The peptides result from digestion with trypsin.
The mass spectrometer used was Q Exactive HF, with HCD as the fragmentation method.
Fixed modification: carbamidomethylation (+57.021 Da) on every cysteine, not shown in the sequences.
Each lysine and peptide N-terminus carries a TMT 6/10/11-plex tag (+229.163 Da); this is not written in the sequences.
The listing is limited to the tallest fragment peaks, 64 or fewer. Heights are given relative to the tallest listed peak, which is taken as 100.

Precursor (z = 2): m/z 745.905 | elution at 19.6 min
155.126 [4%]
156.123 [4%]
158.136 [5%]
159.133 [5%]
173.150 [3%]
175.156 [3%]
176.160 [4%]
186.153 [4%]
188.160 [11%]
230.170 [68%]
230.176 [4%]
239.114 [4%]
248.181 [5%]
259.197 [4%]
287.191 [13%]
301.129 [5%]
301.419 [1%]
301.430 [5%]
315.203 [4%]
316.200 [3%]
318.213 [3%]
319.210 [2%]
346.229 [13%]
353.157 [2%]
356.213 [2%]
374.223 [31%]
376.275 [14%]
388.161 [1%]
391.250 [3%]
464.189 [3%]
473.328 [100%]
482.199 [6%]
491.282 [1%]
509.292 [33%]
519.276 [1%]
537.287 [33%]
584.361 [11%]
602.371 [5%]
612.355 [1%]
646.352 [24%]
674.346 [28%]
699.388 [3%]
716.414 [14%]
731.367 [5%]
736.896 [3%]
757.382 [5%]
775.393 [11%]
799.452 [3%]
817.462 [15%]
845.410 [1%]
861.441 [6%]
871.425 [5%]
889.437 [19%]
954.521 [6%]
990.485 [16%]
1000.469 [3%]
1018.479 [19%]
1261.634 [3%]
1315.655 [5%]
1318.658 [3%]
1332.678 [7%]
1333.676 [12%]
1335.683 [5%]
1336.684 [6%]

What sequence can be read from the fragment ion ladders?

In neutral form, the 2+ precursor at m/z 745.905 has a mass of 1489.795 Da.

We read the y series from the C-terminus, starting from water plus a proton (19.018):
y1 376.275: +357.257 = K(+229.16)
y2 473.328: +97.053 = P
y3 602.371: +129.043 = E
y4 716.414: +114.043 = N
y5 817.462: +101.048 = T
y6 954.521: +137.059 = H
How far from the last y ion to MH+? 536.28 = possibly C(+57.02) + F, after taking off the terminal +229.16 (order not shown)

Stepping through the b ions from the N-terminus, beginning from a proton (1.007):
b1 287.191: +286.184 = G with the terminal +229.16
b2 374.223: +87.032 = S
b3 537.287: +163.064 = Y
b4 674.346: +137.059 = H
b5 775.393: +101.047 = T
b6 889.437: +114.044 = N
b7 1018.479: +129.042 = E
The last b ion falls 454.31 short of MH+ minus water, which corresponds to possibly K(+229.16) + P (order not shown)

GSYHTNEPK matches; calculated mass 1489.793 Da.

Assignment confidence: confident
Interpreted peaks: 376.28 is y1 +K | 473.33 is y2 +P | 602.37 is y3 +E | 716.41 is y4 +N | 817.46 is y5 +T | 954.52 is y6 +H | 287.19 is b1 +G | 374.22 is b2 +S | 537.29 is b3 +Y | 674.35 is b4 +H | 775.39 is b5 +T | 889.44 is b6 +N | 1018.48 is b7 +E | 584.36 is y3-H2O | 699.39 is y4-NH3 | 799.45 is y5-H2O | 356.21 is b2-H2O | 519.28 is b3-H2O | 757.38 is b5-H2O | 871.43 is b6-H2O | 1000.47 is b7-H2O | 259.20 is a1 | 346.23 is a2 | 509.29 is a3 | 646.35 is a4 | 861.44 is a6 | 990.49 is a7 | 736.90 is parent-H2O++ | 239.11 is internal HT | 301.13 is internal YH | 353.16 is internal HTN | 388.16 is internal SYH | 482.20 is internal HTNE | 230.17 is whole tag